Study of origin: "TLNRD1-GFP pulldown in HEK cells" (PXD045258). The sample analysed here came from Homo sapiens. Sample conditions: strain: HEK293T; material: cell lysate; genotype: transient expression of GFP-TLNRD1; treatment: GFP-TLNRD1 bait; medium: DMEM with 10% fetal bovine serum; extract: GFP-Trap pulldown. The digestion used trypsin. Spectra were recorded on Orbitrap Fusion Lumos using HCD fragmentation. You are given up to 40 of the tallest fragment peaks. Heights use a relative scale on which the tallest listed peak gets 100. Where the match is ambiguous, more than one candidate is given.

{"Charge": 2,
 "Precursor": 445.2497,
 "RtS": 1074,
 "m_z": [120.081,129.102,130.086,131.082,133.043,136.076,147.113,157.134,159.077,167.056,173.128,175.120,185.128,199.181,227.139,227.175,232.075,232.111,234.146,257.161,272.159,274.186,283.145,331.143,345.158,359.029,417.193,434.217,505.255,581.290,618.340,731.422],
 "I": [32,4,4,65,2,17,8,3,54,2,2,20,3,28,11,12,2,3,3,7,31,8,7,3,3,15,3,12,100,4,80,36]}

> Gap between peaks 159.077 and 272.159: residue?
Delta = 113.082; match: leucine or isoleucine (L/I) (residue mass 113.084).

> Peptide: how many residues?
Its length is 8 residues.

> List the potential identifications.
1) SALLAC(+57.02)VR	confident, 99%

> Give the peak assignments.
{"a2": 131.082, "immonium C(cam)": 133.043, "internal AL-28": 157.134, "b2": 159.077, "y1": 175.120, "internal AL": 185.128, "internal LL-28": 199.181, "internal LL": 227.175, "internal AC(+57.02)": 232.075, "y2-17": 257.161, "b3": 272.159, "y2": 274.186, "internal AC(+57.02)V": 331.143, "internal LAC(+57.02)": 345.158, "y3-17": 417.193, "y3": 434.217, "y4": 505.255, "y5": 618.340, "y6": 731.422}